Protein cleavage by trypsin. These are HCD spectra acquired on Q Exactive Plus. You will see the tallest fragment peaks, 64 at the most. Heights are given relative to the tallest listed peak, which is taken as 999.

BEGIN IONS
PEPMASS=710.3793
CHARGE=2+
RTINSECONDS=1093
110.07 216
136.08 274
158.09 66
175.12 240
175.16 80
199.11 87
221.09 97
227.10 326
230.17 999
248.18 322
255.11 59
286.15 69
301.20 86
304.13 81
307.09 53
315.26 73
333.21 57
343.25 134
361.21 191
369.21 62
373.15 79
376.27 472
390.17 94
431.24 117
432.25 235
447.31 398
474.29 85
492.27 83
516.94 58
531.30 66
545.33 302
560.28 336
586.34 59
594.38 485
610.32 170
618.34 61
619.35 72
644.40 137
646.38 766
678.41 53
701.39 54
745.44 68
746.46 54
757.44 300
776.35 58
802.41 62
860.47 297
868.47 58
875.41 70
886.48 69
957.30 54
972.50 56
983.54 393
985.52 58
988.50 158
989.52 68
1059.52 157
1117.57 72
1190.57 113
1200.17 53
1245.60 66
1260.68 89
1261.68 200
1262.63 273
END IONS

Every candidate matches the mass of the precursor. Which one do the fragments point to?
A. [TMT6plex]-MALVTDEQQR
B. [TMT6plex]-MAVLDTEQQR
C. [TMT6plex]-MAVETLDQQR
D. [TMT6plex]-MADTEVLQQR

Chosen: A ([TMT6plex]-MALVTDEQQR). b and y ions matched in the spectrum: 14 for A, 11 for B, 7 for C and 7 for D.

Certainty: firm
Ion assignments: 230.17 (intact tag), 560.28 (y(4)), 545.33 (b(3)), 860.47 (b(6)), 175.12 (y(1)), 432.25 (b(2)), 361.21 (b(1)), 988.50 (y(8)), 644.40 (b(4)), 431.24 (y(3)), 1117.57 (b(8)), 875.41 (y(7)), 286.15 (y(2)-NH3), 745.44 (b(5)), 989.52 (b(7)), 158.09 (y(1)-NH3), 776.35 (y(6)), 333.21 (a(1))